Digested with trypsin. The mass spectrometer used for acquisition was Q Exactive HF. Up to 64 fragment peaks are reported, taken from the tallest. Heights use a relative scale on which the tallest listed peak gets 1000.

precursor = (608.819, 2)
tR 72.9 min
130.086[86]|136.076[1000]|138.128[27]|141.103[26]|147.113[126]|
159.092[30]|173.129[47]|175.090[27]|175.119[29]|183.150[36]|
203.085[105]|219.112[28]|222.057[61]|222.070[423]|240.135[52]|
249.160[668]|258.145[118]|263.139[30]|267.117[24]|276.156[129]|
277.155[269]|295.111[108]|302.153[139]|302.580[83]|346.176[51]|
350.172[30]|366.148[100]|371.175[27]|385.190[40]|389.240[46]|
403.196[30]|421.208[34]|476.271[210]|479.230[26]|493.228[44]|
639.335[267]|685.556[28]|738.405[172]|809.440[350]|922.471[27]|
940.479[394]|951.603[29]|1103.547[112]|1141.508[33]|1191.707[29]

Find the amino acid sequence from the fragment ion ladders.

The precursor sits at m/z 608.819 with charge 2+, so the neutral mass is 1215.623 Da.

We read the y series from the C-terminus, starting from water plus a proton (19.018):
y1 147.113: +128.095 = K
y2 276.156: +129.043 = E
y3 389.240: +113.084 = L/I
y4 476.271: +87.031 = S
y5 639.335: +163.064 = Y
y6 738.405: +99.070 = V
y7 809.440: +71.035 = A
y8 940.479: +131.039 = M
y9 1103.547: +163.068 = Y
Gap between the last y ion and the whole peptide (MH+): 113.08 = L/I

b series, N-terminal residue first, counted from a proton (1.007):
b2 277.155: +276.148 = perhaps L/I + Y (order unknown)
b4 479.230: +202.075 = perhaps A + M, or D + S (order unknown)

The sequence assigned to this spectrum is IYMAVYSLEK, and its computed mass is 1215.621 Da. Caveat: nothing in these steps tells L from I.

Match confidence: confident
Assignments: y1-NH3 (130.086); imm(Y) (136.076); y1 (147.113); internal MA-CO (175.090); internal MA (203.085); a2 (249.160); y2-H2O (258.145); internal VY (263.139); internal YM-CO (267.117); y2 (276.156); b2 (277.155); internal YM (295.111); internal MAV (302.153); internal VYS (350.172); internal YMA (366.148); y3 (389.240); internal AVYS (421.208); y4 (476.271); b4 (479.230); internal YSLE (493.228); y5 (639.335); y6 (738.405); y7 (809.440); y8-H2O (922.471); y8 (940.479); y9 (1103.547)